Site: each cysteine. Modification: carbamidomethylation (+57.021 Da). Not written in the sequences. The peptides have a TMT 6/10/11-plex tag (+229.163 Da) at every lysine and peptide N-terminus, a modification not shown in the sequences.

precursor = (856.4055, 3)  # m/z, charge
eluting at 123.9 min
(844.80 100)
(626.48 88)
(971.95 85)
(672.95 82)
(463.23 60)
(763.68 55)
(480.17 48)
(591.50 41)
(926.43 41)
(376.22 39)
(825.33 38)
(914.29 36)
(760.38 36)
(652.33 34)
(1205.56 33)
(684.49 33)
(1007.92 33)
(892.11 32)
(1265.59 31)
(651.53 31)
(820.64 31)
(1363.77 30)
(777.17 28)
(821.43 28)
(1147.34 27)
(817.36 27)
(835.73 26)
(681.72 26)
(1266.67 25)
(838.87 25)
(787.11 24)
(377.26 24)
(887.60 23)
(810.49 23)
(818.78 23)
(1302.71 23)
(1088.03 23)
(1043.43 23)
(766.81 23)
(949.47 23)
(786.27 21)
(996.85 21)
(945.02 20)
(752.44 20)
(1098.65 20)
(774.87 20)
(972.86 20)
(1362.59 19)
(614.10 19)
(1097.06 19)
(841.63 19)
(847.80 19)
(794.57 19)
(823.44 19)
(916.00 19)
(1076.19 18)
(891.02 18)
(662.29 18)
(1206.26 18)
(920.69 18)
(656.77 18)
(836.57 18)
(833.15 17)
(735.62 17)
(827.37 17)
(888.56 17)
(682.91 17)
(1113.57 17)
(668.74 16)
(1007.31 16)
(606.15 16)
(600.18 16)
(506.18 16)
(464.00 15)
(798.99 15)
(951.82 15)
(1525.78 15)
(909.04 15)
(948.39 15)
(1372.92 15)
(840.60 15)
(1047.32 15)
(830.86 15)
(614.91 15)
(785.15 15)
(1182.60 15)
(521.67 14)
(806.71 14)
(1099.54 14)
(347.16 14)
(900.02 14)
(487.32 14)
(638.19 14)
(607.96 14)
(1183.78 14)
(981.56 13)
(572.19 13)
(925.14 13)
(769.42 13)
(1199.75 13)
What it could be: {"EFMDAQFTYYQQCYSK": 0.99}
Mods: only the fixed ones; Molecular formula: C111[13C]8H169N23[15N]2O34S2; Theoretical neutral mass: 2566.1914 Da; Backbone bonds with an ion: 11 of 15; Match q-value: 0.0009; Measured neutral mass: 2566.195 Da; Peptide ends: one end was not made by the enzyme
Peaks accounted for: 376.22 (y1), 463.23 (y2), 626.48 (y3), 786.27 (y4), 914.29 (y5), 521.67 (y6++), 1205.56 (y7), 684.49 (y8++), 735.62 (y9++), 506.18 (b2), 823.44 (b5), 600.18 (b8++), 1362.59 (b9), 681.72 (b9++), 763.68 (b10++), 827.37 (b11++), 591.50 (b8-H2O++), 672.95 (b9-H2O++)

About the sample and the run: Taxon: Paratrimastix pyriformis. Recorded for this sample: material: cells; tmt channels: differential centrifugation subcellular fractions (LOPIT). Cleavage enzyme: trypsin. Peptides were fragmented with CID and the spectra were recorded on Orbitrap Fusion. Low-resolution MS/MS; allow 0.5 m/z on fragment masses.